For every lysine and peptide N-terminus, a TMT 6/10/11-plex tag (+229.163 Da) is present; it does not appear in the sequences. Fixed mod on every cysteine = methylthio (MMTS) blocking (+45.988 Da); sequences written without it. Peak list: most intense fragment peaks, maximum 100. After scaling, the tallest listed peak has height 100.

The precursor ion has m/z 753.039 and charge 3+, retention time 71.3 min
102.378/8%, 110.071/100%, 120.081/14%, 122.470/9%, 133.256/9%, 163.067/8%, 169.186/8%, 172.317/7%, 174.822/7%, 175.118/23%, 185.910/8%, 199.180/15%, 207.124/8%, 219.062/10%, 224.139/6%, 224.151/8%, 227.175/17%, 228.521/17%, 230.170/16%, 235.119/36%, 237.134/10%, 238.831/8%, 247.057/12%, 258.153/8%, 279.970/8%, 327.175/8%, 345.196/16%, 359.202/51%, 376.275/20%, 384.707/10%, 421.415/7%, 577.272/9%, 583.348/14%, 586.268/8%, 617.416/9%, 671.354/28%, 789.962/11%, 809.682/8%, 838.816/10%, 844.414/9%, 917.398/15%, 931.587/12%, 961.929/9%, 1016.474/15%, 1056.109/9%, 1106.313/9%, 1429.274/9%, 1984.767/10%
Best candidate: DPTQPCVHFLTATPDPSR [strong]
Modifications: only the fixed ones; Elemental formula: C95[13C]4H154N25[15N]O30S2; Calculated mass: 2256.0870 Da; Explained intensity: 48%; Bonds covered: 8 of 17; Species: Oryctolagus cuniculus
Interpreted peaks: y(1) at 175.118, y(3) at 359.202, y(8) at 844.414, b(1) at 345.196, b(4) at 671.354, b(6) at 917.398, b(7) at 1016.474, b(8)²⁺ at 577.272, PC-CO internal at 219.062, VH internal at 237.134, PC internal at 247.057, imm(H) at 110.071, imm(F) at 120.081, cleaved tag at 230.170

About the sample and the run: The sample was prepared from Oryctolagus cuniculus. Sample conditions: strain: New Zealand White; material: left ventricular myocardium; tmt channels: daunorubicin-treated and saline control, 3 animals each. The digesting enzyme was trypsin. Fragment spectra were generated by HCD and measured on Q Exactive.